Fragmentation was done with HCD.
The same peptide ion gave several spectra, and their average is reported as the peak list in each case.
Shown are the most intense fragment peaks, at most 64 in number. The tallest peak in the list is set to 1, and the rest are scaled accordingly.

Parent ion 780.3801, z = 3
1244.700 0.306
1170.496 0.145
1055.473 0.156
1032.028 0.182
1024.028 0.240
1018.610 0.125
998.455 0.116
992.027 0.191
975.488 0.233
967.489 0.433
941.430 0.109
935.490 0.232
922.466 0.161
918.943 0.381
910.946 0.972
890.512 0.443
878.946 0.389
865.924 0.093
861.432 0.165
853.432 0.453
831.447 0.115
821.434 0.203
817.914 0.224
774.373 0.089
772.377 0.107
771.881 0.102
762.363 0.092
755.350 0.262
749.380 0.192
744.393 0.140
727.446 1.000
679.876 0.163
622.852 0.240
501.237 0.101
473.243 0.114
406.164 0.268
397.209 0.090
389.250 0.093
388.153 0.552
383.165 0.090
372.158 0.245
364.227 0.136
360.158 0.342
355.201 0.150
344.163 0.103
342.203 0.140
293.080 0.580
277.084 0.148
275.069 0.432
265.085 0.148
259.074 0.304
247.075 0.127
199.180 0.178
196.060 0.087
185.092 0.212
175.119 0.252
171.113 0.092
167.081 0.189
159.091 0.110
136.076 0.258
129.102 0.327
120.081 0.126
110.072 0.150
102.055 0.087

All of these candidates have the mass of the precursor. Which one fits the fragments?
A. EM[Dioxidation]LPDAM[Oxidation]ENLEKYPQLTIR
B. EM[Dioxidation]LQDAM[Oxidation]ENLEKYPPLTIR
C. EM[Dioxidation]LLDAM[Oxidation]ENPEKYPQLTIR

EM[Dioxidation]LLDAM[Oxidation]ENPEKYPQLTIR, candidate C. Looking at matched b and y ions, we get 12 for A, 6 for B and 17 for C.

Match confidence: confident, 99%
Peak assignments: a1 at 102.055 | imm. Y at 136.076 | y1 at 175.119 | M[Oxidation]E-18 internal at 259.074 | a2 at 265.085 | b2-18 at 275.069 | M[Oxidation]E internal at 277.084 | b2 at 293.080 | LLD internal at 342.203 | PEK internal at 355.201 | y6^2 at 364.227 | b3-18 at 388.153 | y3 at 389.250 | b3 at 406.164 | b4-18 at 501.237 | y10^2 at 622.852 | y11^2 at 679.876 | y6 at 727.446 | y12^2 at 744.393 | p-18^3 at 774.373 | y13^2 at 817.914 | y14-64^2 at 821.434 | y14^2 at 853.432 | y15-64^2 at 878.946 | y7 at 890.512 | y15^2 at 910.946 | y16-64^2 at 935.490 | y16^2 at 967.489 | y17-64^2 at 992.027 | y8 at 1018.610 | y17^2 at 1024.028 | y10 at 1244.700